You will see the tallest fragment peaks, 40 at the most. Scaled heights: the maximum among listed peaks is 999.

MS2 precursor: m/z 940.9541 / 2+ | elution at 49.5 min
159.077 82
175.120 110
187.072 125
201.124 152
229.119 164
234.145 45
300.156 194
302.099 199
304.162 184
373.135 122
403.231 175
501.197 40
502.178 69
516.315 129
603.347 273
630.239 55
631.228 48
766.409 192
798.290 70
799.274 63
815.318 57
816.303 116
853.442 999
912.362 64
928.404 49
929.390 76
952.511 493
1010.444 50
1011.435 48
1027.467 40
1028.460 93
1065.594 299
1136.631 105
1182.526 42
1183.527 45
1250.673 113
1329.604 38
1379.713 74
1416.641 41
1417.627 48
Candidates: {"DADAQENALVSYSLVER via the M+1 peak": "90%"}
Explained intensity: 81%; Cleavages seen: 15 of 16; Stretches of unproven order: D1-A2
Assigned peaks:
159.077 82 a(2)
175.120 110 y(1)
187.072 125 b(2)
201.124 152 int SL
229.119 164 int VE
234.145 45 ?
300.156 194 ?
302.099 199 b(3)
304.162 184 y(2)
373.135 122 b(4)
403.231 175 y(3)
501.197 40 b(5)
502.178 69 ?
516.315 129 y(4)
603.347 273 y(5)
630.239 55 b(6)
631.228 48 ?
766.409 192 y(6)
798.290 70 b(8)-NH3
799.274 63 ?
815.318 57 b(8)
816.303 116 ?
853.442 999 y(7)
912.362 64 ?
928.404 49 b(9)
929.390 76 ?
952.511 493 y(8)
1010.444 50 b(10)-NH3
1011.435 48 ?
1027.467 40 b(10)
1028.460 93 ?
1065.594 299 y(9)
1136.631 105 y(10)
1182.526 42 ?
1183.527 45 ?
1250.673 113 y(11)
1329.604 38 ?
1379.713 74 y(12)
1416.641 41 ?
1417.627 48 ?

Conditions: Species sampled: Homo sapiens. The method of fragmentation was HCD.